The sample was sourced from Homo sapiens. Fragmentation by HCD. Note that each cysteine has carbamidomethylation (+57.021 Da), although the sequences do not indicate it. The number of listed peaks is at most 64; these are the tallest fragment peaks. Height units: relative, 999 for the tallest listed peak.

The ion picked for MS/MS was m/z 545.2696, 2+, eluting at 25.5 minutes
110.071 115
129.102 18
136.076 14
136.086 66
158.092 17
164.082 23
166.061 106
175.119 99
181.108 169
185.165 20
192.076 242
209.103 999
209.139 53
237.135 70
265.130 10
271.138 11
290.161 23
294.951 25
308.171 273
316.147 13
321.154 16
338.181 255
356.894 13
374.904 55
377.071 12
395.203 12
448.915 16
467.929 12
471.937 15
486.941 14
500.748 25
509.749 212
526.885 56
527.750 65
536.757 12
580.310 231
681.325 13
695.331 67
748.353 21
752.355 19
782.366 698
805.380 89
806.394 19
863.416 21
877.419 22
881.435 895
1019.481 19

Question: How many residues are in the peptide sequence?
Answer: It has 9 residues.

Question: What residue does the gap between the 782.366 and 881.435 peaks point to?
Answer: A residue mass of 99.068, that of valine (V), matches the observed gap of 99.069.

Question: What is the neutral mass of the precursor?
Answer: Evaluating 2 × (m/z − 1.00728) gives 1088.525 Da.

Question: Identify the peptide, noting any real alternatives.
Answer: AHVSDLEYR
Confidence: 99%

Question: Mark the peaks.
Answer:
209.10 b2
881.44 y7
782.37 y6
308.17 b3
338.18 y2
580.31 y4
509.75 y8++
181.11 a2
110.07 imm(H)
175.12 y1
237.14 int(HV)
695.33 y5
209.14 int(HV-CO)
500.75 y8-H2O++
290.16 b3-H2O
863.42 y7-H2O
752.36 b7
158.09 y1-NH3
321.15 y2-NH3
136.08 imm(Y)
395.20 b4
536.76 parent-NH3++

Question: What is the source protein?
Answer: KAT8 regulatory NSL complex subunit 1 (KANSL1, Q7Z3B3), residues 454 to 462.

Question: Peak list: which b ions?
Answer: b2, b3, b4 and b7.

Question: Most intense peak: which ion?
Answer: The peak at m/z 209.103 is the ion b2, which here means the first 2 residues (AH), charge 1+.

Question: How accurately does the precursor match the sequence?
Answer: m/z (calc) = 545.2698; error = -0.4 ppm.